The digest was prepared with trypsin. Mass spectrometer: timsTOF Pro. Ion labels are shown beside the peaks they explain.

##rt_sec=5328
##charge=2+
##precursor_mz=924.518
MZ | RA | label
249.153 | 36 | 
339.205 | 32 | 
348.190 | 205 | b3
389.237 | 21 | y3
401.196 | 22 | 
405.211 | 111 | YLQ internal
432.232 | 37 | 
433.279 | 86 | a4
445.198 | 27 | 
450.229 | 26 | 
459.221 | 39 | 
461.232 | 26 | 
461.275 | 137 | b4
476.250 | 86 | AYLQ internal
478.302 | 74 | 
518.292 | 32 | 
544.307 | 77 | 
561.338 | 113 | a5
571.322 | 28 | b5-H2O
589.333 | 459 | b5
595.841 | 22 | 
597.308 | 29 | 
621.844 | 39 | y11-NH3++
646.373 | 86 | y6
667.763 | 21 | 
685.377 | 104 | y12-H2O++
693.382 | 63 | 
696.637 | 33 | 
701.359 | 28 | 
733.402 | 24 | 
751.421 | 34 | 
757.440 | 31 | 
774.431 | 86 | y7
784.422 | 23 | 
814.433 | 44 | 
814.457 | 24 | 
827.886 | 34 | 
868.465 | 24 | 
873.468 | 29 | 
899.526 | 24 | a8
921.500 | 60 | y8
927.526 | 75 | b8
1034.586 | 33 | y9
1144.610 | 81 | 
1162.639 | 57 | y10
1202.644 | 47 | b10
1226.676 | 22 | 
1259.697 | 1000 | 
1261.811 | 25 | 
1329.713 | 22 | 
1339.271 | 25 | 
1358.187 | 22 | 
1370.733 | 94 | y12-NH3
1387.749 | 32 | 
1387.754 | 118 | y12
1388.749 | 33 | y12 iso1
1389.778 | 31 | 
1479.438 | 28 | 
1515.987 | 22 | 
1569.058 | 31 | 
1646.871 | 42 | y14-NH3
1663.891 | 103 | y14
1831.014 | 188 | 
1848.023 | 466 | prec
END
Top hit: LAYLQPQLFQGLSELK
Probability correct: 0.99
Mods: none
Elemental formula: C87H138N20O24
Calculated monoisotopic mass: 1847.0193 Da
Share of listed intensity explained: 53%
Stretches of unproven order: L1-A2, G11-S13, E14-K16